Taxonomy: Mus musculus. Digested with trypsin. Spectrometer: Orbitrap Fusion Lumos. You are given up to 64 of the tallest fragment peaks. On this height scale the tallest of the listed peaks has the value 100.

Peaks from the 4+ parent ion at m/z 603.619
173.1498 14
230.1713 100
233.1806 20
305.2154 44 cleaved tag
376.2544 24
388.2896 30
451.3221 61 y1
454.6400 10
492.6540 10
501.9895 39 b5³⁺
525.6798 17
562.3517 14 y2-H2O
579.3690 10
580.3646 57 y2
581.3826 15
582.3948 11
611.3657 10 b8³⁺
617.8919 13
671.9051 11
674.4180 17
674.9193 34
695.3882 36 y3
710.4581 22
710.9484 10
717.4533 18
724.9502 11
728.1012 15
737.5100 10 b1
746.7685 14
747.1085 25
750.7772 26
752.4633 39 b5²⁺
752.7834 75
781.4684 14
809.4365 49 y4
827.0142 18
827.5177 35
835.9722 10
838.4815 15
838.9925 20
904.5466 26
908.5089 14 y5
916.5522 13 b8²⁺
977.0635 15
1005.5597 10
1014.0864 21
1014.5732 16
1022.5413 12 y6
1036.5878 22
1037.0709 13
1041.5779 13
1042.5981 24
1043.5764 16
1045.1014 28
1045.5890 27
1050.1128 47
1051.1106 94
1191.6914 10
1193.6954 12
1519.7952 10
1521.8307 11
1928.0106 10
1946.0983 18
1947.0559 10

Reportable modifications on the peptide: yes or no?
Yes, this peptide has a TMTpro tag on the N-terminus, a TMTpro tag on K1, a TMTpro tag on K2 and a TMTpro tag on K10.

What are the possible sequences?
{"(+304.21)-K(+304.21)K(+304.21)GYNVNDEK(+304.21)": "99%"}

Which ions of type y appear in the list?
y1, y2, y3, y4, y5 and y6.

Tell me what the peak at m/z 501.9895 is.
The identity of the m/z 501.9895 peak is b5³⁺: the first 5 residues (KKGYN), charge 3+.

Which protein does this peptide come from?
Brain acid soluble protein 1 (Basp1, Q91XV3), residues 9 to 18.

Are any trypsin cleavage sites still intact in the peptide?
2 (after K1 and K2).